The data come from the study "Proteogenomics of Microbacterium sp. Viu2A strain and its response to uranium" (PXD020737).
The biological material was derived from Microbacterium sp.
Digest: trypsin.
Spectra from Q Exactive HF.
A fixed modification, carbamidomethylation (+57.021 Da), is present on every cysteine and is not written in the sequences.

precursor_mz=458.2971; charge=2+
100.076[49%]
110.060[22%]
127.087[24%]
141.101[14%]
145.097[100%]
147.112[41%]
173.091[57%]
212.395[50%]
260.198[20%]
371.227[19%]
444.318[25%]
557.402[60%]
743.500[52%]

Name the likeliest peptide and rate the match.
{"ATSVLALIK": "99%"}

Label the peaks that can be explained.
145.097 -> a2, 557.402 -> y5, 173.091 -> b2, 743.500 -> y7, 147.112 -> y1, 444.318 -> y4, 260.198 -> y2, 371.227 -> int. SVLA

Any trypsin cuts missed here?
The peptide contains none.

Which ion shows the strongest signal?
m/z 145.097 is identified as a2, representing the first 2 residues (AT), charge 1+, minus CO.

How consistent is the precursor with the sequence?
Against the calculated m/z of 458.2973, the error is -0.5 ppm.

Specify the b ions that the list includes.
b2.